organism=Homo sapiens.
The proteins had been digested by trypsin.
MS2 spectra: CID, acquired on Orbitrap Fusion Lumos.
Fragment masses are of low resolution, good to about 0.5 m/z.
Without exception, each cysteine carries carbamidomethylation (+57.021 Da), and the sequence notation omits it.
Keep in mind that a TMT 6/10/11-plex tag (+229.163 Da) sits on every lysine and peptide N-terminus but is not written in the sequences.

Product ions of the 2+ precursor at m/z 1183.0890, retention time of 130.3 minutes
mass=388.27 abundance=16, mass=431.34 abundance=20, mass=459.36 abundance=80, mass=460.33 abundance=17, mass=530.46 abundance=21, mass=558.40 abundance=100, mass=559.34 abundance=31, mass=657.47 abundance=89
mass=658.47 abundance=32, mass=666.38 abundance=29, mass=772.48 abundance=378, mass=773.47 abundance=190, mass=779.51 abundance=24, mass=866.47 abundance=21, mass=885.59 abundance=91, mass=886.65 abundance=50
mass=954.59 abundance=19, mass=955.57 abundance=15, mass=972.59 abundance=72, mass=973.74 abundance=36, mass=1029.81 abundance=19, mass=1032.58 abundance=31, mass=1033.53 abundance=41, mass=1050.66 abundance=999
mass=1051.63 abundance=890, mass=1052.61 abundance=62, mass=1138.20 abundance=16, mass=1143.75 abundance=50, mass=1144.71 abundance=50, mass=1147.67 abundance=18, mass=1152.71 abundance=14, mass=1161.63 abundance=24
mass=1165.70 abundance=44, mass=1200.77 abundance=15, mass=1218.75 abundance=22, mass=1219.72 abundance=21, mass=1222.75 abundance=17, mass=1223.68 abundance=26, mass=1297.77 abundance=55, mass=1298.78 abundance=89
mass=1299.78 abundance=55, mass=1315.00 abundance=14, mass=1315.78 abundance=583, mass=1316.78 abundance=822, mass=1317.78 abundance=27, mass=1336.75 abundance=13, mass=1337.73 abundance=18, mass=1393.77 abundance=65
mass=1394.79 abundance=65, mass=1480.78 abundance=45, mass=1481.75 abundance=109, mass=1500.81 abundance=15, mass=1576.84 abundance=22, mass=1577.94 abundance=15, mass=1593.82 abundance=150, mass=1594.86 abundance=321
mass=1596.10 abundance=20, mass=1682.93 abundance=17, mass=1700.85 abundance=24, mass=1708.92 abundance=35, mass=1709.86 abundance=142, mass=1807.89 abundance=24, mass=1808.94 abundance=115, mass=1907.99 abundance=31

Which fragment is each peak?
- 1050.66: y9+
- 1315.78: b12+
- 772.48: b6+
- 773.47: b6+ M+1
- 1593.82: y15+
- 1481.75: b14-H2O+
- 558.40: b4+
- 885.59: b7+
- 1298.78: b12-NH3+
- 657.47: b5+
- 459.36: b3+
- 972.59: b8+
- 1394.79: b13-H2O+
- 1393.77: y13+
- 1299.78: b12-NH3+ M+1
- 1297.77: b12-H2O+
- 886.65: b7+ M+1
- 1143.75: b10+
- 1480.78: y14+
- 1165.70: y10+
- 1033.53: y9-NH3+
- 973.74: b8+ M+1
- 1708.92: y16+
- 658.47: b5+ M+1
- 559.34: b4+ M+1
- 1032.58: y9-H2O+
- 666.38: y5+
- 1807.89: y17+
- 779.51: y6+
- 1576.84: y15-NH3+
- 530.46: a4+
- 866.47: y7+
- 431.34: a3+
- 954.59: b8-H2O+
- 1682.93: b16-NH3+
- 460.33: b3+ M+1
- 1577.94: y15-NH3+ M+1
- 1200.77: b11+

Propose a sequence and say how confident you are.
GTAVVDLSGNGDPSSICTVMR - very high

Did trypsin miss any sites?
None were missed.

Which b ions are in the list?
b3, b4, b5, b6, b7, b8, b10, b11 and b12.

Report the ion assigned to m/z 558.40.
m/z 558.40 corresponds to b4+, i.e. the first 4 residues (GTAV), charge 1+.